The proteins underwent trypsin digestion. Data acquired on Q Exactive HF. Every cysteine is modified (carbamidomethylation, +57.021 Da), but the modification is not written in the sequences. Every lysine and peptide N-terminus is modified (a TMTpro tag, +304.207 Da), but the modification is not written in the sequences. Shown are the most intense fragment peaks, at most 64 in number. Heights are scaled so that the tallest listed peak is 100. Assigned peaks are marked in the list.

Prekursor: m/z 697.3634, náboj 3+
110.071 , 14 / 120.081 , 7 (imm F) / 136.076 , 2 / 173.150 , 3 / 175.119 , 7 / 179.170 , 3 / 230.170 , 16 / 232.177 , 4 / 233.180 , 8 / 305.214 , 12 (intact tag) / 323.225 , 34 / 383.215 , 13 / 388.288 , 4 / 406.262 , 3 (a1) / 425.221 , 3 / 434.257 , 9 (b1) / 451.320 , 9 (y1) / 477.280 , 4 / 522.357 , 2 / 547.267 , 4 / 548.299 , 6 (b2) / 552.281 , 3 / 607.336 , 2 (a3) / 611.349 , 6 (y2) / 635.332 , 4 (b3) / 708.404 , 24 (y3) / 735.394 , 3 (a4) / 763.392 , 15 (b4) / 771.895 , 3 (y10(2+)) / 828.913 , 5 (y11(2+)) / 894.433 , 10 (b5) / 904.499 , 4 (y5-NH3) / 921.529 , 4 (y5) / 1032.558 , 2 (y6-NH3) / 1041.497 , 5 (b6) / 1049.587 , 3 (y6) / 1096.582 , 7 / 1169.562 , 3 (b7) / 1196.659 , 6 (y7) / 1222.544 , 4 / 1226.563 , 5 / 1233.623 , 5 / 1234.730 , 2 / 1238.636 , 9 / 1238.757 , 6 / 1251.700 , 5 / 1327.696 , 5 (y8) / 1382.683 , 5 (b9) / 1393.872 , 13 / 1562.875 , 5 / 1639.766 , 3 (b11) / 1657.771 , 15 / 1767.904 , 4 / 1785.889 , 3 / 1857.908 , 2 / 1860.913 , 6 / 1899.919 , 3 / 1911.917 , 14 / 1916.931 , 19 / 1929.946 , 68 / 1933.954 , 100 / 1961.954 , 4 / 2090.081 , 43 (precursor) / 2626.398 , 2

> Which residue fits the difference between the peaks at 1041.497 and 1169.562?
A difference of 128.065 is observed; it matches glutamine (Q), residue mass 128.059.

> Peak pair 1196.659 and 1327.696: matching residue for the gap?
The step is 131.037; methionine (M) has residue mass 131.040 and matches it.

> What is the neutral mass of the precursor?
Mass (neutral) 2089.068 Da, computed as (m/z − 1.00728) × 3.

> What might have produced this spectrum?
#1 ENSQMFQGRPCK: 0.99